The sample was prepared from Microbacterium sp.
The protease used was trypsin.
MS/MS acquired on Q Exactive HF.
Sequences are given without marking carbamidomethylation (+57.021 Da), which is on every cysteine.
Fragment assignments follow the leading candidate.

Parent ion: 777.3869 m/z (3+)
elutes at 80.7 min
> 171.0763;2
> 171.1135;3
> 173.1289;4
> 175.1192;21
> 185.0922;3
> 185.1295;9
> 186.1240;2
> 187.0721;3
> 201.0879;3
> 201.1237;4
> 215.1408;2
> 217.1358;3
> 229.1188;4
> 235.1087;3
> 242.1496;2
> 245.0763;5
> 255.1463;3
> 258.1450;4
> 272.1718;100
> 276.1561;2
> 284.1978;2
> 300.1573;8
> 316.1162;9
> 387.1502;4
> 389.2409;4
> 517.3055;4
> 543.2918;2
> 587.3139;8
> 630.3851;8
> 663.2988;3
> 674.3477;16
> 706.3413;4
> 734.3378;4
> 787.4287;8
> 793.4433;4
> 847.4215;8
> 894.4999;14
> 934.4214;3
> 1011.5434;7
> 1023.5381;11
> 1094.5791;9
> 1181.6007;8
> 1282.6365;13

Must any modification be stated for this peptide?
Nope.

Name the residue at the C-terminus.
Lysine [K].

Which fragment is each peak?
- 185.1295: b2
- 242.1496: internal ALG
- 258.1450: y2-H2O
- 276.1561: y2
- 300.1573: b3
- 316.1162: internal ADE
- 387.1502: internal ADEA
- 389.2409: y3
- 517.3055: y4
- 630.3851: y5
- 663.2988: b6
- 706.3413: a7
- 734.3378: b7
- 793.4433: y6
- 847.4215: b8
- 894.4999: y7
- 1023.5381: y8
- 1094.5791: y9
- 1181.6007: y10
- 1282.6365: y11

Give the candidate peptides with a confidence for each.
LADEAYALGGSTSAETYLQIEK - 99%

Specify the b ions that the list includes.
b2, b3, b6, b7 and b8.

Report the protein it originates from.
ATP-grasp domain-containing protein (NMQ05_06350, A0ACD4B9M2, Microbacterium maritypicum), residues 46 to 67 (other genes whose proteins hold it: 1).

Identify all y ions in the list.
y2, y3, y4, y5, y6, y7, y8, y9, y10 and y11.